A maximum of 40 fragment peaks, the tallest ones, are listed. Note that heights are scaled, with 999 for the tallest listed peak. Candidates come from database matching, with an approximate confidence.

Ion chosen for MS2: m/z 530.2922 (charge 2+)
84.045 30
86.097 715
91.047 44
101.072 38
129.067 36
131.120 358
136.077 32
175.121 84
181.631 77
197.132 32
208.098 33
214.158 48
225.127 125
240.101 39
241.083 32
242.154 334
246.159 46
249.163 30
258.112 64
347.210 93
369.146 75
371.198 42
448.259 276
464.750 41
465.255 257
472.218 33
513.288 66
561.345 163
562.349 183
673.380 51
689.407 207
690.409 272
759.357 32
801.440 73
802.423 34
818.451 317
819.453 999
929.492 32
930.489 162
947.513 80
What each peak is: y1 at 175.12, y2 at 246.16, y3 at 347.21, y4 at 448.26, y5 at 561.35, y6 at 689.41, y7 at 818.45, b2 at 242.15, b3 at 371.20, y8-NH3 at 929.49, y8-H2O++ at 464.75, b2-NH3 at 225.13, a2 at 214.16, QE-H2O internal at 240.10, QE internal at 258.11, imm(E-H2O) at 84.05, imm(L/I) at 86.10, imm(Q) at 101.07
Match: LQEQITTAR, probability 0.99
PTMs: none
Precursor error: -2.1 ppm
Matched intensity: 47%
Observed mass: 1058.570 Da
Residues the ladder does not order: L1-Q2

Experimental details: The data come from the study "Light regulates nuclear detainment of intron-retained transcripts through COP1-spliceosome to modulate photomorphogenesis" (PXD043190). organism=Arabidopsis thaliana. The sample: genotype: DCS3 overexpression (HA tag); treatment: immunoprecipitation bait DCS3 (HA tag). Enzyme: trypsin. Setup: Orbitrap Fusion, HCD.